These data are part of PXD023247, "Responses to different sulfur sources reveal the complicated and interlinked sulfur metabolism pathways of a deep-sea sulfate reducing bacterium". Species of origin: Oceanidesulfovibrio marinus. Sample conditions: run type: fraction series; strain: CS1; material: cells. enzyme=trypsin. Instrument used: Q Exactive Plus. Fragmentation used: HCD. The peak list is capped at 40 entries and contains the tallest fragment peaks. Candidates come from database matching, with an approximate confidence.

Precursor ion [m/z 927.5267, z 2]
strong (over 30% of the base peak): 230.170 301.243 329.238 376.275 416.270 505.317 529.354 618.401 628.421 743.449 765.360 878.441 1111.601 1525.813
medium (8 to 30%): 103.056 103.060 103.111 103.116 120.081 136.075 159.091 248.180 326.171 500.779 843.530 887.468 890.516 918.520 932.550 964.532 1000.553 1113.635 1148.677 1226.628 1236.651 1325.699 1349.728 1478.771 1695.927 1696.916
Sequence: (+229.16)-VSIVDFSC(+57.02)VLEK(+229.16) (firm, 99%)
PTMs: a TMT 6/10/11-plex tag on the N-terminus, carbamidomethylation on C8 and a TMT 6/10/11-plex tag on K12
Calculated mass: 1853.0374 Da
Cleavages seen: 9 of 11
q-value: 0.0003
Protein match: Glyceraldehyde-3-phosphate dehydrogenase (gap, A0A6P1ZJK8)
Position in protein: 242-253
Termini: one end was not made by the enzyme
Stretches of unproven order: S7-V9
Assignments: 120.081 -> imm. F, 230.170 -> tag ion, 301.243 -> a1, 329.238 -> b1, 376.275 -> y1, 416.270 -> b2, 505.317 -> y2, 529.354 -> b3, 618.401 -> y3, 628.421 -> b4, 743.449 -> b5, 890.516 -> b6, 918.520 -> precursor-H2O^2, 964.532 -> y6, 1111.601 -> y7, 1226.628 -> y8, 1236.651 -> b9, 1325.699 -> y9, 1349.728 -> b10, 1478.771 -> b11, 1525.813 -> y11